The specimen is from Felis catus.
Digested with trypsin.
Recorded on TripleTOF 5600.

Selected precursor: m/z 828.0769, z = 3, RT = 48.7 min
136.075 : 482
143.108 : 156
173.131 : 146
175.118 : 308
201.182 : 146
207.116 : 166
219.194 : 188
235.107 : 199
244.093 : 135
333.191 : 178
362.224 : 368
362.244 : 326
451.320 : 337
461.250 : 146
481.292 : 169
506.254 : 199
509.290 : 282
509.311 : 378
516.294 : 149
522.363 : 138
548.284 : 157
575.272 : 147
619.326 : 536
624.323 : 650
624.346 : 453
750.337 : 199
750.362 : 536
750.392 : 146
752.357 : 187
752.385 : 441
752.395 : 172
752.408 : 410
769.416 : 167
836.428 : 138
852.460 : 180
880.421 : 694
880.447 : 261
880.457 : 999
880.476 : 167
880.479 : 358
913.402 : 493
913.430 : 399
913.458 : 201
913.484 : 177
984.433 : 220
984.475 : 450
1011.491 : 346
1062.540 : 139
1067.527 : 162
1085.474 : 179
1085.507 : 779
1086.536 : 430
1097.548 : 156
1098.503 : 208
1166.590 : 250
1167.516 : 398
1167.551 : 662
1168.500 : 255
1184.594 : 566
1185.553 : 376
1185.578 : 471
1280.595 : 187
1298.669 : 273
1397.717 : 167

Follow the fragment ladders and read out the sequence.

Neutral precursor mass: 2481.209 Da, from m/z 828.0769 at charge 3+.

In the y series, reading runs from the C-terminus and begins at water plus a proton (19.018):
y1 175.118: +156.100 = R
y3 333.191: +158.073 = perhaps A + S, or G + T (order unknown)
y4 461.250: +128.059 = Q
y5 548.284: +87.034 = S
y6 619.326: +71.042 = A
y7 750.362: +131.036 = M
y8 913.430: +163.068 = Y
y9 984.475: +71.045 = A
y10 1085.507: +101.032 = T
y11 1184.594: +99.087 = V
Intact peptide (MH+) less the final y ion: 1297.62 = an unresolved gap

Reading the b ions from the N-terminus, with a proton (1.007) as the start:
b2 509.311: +508.304 = perhaps F + G, after taking off the terminal +304.21 (order unknown)
b3 624.323: +115.012 = D
b4 752.385: +128.062 = Q
b5 880.447: +128.062 = Q
b6 1011.491: +131.044 = M
b7 1098.503: +87.012 = S
b8 1185.553: +87.050 = S
b10 1397.717: +212.164 = perhaps L/I + V (order unknown)

Across the two ladders, b 1185.553 to the complement of y 1184.594: 113.08 = L/I

Partial sequence: <508.304>DQQMSSLVTAYMASQ<158.073>R. Mass does not tell L from I, so L stands for either.

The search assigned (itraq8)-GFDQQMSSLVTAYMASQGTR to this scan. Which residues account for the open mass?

Gap 508.304 -> (itraq8)-GF (508.295)
Gap 158.073 -> GT (158.069)
The whole peptide comes to 2481.193 Da, against 2481.209 measured.

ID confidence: 0.99
Annotated peaks:
136.075: imm(Y)
175.118: y(1)
207.116: int. AY-CO
235.107: int. AY
244.093: int. DQ
333.191: y(3)
461.250: y(4)
509.311: b(2)
548.284: y(5)
619.326: y(6)
624.323: b(3)
750.362: y(7)
752.385: b(4)
852.460: a(5)
880.447: b(5)
913.430: y(8)
984.475: y(9)
1011.491: b(6)
1085.507: y(10)
1098.503: b(7)
1166.590: y(11)-H2O
1167.551: b(8)-H2O
1184.594: y(11)
1185.553: b(8)
1298.669: b(9)
1397.717: b(10)